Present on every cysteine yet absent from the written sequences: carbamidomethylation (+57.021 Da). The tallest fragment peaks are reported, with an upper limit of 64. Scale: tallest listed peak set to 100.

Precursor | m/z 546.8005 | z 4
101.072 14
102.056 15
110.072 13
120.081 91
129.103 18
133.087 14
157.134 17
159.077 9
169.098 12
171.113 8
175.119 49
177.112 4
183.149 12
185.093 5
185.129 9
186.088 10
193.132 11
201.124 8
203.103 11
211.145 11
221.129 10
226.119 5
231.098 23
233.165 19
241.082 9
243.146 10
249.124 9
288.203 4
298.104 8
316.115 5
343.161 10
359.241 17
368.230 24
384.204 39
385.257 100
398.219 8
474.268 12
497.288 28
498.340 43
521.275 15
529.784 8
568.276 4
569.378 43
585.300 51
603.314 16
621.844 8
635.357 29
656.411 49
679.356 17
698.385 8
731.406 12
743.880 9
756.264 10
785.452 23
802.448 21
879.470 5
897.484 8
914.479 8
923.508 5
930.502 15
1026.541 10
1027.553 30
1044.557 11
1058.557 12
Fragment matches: 101.07 -> immonium Q | 102.06 -> immonium E | 110.07 -> immonium H | 120.08 -> immonium F | 157.13 -> AL-CO internal | 159.08 -> SA internal | 171.11 -> IG internal | 175.12 -> y1 | 183.15 -> LP-CO internal | 185.09 -> TT-H2O internal | 185.13 -> AL internal | 186.09 -> GQ internal | 193.13 -> y3++ | 203.10 -> TT internal | 211.15 -> LP internal | 221.13 -> TF-CO internal | 249.12 -> TF internal | 288.20 -> y2 | 368.23 -> y3-NH3 | 384.20 -> b3 | 385.26 -> y3 | 398.22 -> FHL internal | 497.29 -> b4 | 498.34 -> y4 | 569.38 -> y5 | 635.36 -> y12-H2O++ | 656.41 -> y6 | 785.45 -> y7 | 879.47 -> b8-H2O | 897.48 -> b8 | 1026.54 -> b9-H2O | 1027.55 -> y10 | 1044.56 -> b9
Candidate sequences:
  VFHLPTTTFIGGQESALPLR (confident)
Formula: C101H158N26O28; Precursor error: -0.5 ppm; Share of listed intensity explained: 66%; Bonds covered: 12 of 19; Source protein: 2-oxoglutarate dehydrogenase complex component E1 (OGDH, Q02218); Species: Homo sapiens; Observed mass: 2183.173 Da; Order not fixed by the main ion series: V1-H3, P5-T8, G11-Q13

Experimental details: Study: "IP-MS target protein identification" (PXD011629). Conditions of this sample: material: SDS-PAGE gel band of immunoprecipitate; treatment: immunoprecipitation with monoclonal antibody; extract: antibody pull-down, in-gel digest. The peptides result from digestion with trypsin. Acquired with HCD fragmentation.